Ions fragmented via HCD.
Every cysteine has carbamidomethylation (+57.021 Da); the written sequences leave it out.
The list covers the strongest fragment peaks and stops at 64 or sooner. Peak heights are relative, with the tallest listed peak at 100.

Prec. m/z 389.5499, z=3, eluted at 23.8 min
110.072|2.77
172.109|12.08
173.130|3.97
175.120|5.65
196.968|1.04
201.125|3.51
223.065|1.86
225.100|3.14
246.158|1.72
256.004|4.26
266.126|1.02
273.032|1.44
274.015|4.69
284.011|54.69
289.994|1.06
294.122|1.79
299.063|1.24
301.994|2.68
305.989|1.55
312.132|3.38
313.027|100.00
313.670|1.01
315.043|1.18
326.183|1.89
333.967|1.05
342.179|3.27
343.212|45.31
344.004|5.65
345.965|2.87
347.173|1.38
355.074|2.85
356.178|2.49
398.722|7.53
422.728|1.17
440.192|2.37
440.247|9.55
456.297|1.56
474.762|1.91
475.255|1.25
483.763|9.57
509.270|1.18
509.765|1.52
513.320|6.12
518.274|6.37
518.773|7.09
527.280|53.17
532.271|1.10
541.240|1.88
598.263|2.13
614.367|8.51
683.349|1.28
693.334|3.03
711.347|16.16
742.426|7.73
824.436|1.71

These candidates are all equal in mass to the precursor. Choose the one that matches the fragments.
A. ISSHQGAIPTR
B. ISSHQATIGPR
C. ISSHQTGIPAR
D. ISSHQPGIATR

C, peptide ISSHQTGIPAR. Matched b and y ions by option: 7 for A, 7 for B, 15 for C and 7 for D.

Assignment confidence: 0.99
Identified fragments: imm(H) at 110.072, y(3)++ at 172.109, a(2) at 173.130, y(1) at 175.120, b(2) at 201.125, internal SH at 225.100, y(2) at 246.158, internal HQ at 266.126, internal SSH-H2O at 294.122, internal SSH at 312.132, y(3)-NH3 at 326.183, y(3) at 343.212, b(7)-H2O++ at 347.173, b(7)++ at 356.178, internal SSHQ at 440.192, y(8)++ at 440.247, y(4) at 456.297, y(9)-H2O++ at 474.762, y(9)++ at 483.763, y(5) at 513.320, y(10)-H2O++ at 518.274, y(10)-H2O++ isotope at 518.773, y(10)++ at 527.280, y(6) at 614.367, a(7) at 683.349, b(7)-H2O at 693.334, b(7) at 711.347, y(7) at 742.426, b(8) at 824.436